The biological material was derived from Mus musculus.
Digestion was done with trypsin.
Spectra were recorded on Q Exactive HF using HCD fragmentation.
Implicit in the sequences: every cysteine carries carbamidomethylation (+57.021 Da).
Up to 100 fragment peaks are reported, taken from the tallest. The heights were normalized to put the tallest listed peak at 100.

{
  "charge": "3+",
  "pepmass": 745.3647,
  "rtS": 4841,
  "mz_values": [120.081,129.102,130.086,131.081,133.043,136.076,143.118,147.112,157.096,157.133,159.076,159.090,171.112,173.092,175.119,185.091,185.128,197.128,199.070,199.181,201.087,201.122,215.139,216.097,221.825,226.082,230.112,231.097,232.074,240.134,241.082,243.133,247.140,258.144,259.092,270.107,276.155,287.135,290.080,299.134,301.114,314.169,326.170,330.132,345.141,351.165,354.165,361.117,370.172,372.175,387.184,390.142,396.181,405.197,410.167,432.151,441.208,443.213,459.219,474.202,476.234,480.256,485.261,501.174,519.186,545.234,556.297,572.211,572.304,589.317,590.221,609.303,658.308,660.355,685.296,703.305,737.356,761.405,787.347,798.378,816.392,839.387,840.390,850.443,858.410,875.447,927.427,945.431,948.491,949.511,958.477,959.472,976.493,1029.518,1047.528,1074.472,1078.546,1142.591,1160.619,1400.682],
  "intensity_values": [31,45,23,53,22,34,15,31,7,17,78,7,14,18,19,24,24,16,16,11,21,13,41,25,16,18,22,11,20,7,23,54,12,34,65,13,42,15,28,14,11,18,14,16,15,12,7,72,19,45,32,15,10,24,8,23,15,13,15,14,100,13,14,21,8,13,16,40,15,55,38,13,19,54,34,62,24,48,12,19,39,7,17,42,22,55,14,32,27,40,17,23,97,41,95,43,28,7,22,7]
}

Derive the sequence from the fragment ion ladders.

The precursor has m/z 745.3647 and charge 3+, which gives a neutral mass of 2233.072 Da.

y ladder, read from the C-terminal end, beginning with water plus a proton (19.018):
y1 147.112: +128.094 = K
y2 276.155: +129.043 = E
y3 405.197: +129.042 = E
y4 476.234: +71.037 = A
y5 589.317: +113.083 = L/I
y6 660.355: +71.038 = A
y7 761.405: +101.050 = T
y8 875.447: +114.042 = N
y9 976.493: +101.046 = T
y10 1047.528: +71.035 = A
y11 1160.619: +113.091 = L/I
How far from the last y ion to MH+? 1073.46 = residues not identified by this step

b series read N-terminus first; origin at a proton (1.007):
b2 159.076: +158.069 = a gap, perhaps A + S, or G + T
b3 230.112: +71.036 = A
b4 390.142: +160.030 = C(+57.02)
b5 519.186: +129.044 = E
b6 590.221: +71.035 = A
b7 703.305: +113.084 = L/I
b8 816.392: +113.087 = L/I
b9 945.431: +129.039 = E
b10 1074.472: +129.041 = E

From these steps alone: [158.069 Da]ACEALLEELATNTALAEEK. I and L are not distinguished.

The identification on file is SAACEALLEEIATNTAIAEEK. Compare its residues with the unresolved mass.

SA weighs 158.069, for the gap of 158.069.
Total: 2233.078 Da calculated, 2233.072 Da from the precursor.

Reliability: very high
What each peak is:
y1-H2O 129.102
y1-NH3 130.086
a2 131.081
imm(C(cam)) 133.043
y1 147.112
internal-AL-CO 157.133
b2 159.076
internal-AT 173.092
internal-AL 185.128
internal-EA 201.087
internal-LE-CO 215.139
internal-TN 216.097
b3 230.112
internal-EE-CO 231.097
internal-AC 232.074
internal-EE-H2O 241.082
internal-LE 243.133
y2-H2O 258.144
internal-EE 259.092
y2 276.155
internal-ATN 287.135
internal-CE 290.080
internal-EAL 314.169
internal-AEE 330.132
internal-LEE-H2O 354.165
internal-ACE 361.117
internal-LEE 372.175
y3-H2O 387.184
b4 390.142
y3 405.197
internal-AACE 432.151
internal-EEIA 443.213
internal-CEAL 474.202
y4 476.234
internal-LLEE 485.261
b5-H2O 501.174
b5 519.186
b6-H2O 572.211
y5 589.317
b6 590.221
y6 660.355
b7-H2O 685.296
b7 703.305
y7 761.405
b8-H2O 798.378
b8 816.392
y8-NH3 858.410
y8 875.447
b9-H2O 927.427
b9 945.431
y9-H2O 958.477
y9-NH3 959.472
y9 976.493
y10-H2O 1029.518
y10 1047.528
b10 1074.472
y11 1160.619
y13-H2O 1400.682